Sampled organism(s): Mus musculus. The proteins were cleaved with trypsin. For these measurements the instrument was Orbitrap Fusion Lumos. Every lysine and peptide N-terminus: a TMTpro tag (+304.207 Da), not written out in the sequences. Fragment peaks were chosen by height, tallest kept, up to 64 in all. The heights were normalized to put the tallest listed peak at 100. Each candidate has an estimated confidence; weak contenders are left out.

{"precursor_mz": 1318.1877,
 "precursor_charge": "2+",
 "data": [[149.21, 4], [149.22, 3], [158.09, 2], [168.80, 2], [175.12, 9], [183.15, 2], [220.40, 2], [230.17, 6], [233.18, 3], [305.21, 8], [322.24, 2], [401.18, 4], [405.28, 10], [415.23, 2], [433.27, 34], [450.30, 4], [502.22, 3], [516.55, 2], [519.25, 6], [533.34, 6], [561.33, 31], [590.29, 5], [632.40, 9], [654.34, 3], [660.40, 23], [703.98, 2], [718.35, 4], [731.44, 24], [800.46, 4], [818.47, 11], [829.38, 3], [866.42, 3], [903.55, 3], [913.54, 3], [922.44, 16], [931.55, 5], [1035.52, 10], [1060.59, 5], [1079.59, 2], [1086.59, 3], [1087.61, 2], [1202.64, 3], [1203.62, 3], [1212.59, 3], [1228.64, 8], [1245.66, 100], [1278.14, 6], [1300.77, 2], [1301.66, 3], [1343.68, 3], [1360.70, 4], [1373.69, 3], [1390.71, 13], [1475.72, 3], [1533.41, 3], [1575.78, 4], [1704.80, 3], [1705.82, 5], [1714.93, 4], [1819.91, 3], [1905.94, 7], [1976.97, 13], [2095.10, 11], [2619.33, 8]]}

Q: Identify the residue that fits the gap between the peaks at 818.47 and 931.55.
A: A difference of 113.08 is observed; it matches leucine or isoleucine (L/I), residue mass 113.08.

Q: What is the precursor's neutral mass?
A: That works out to 2634.361 Da: (m/z − 1.00728) × 2.

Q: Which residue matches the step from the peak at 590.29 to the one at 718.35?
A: Delta = 128.06; match: glutamine (Q) (residue mass 128.06).

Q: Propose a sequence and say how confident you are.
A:
1) QQVASLETNDPILGFQATNER - 0.99

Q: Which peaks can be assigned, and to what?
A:
ion	m/z
y11	1245.66
b1	433.27
b2	561.33
b4	731.44
b3	660.40
y8	922.44
b10	1390.71
b5	818.47
y9	1035.52
a1	405.28
a3	632.40
y1	175.12
intact tag	305.21
y11-NH3	1228.64
y4	519.25
a2	533.34
b7	1060.59
b6	931.55
y5	590.29
b5-H2O	800.46
y14	1575.78
y12	1360.70
y6	718.35
y3-NH3	401.18
b6-H2O	913.54
b10-NH3	1373.69
y4-NH3	502.22
y1-NH3	158.09

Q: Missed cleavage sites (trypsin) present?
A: No missed cleavages.

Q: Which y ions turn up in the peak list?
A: y1, y4, y5, y6, y8, y9, y11, y12 and y14.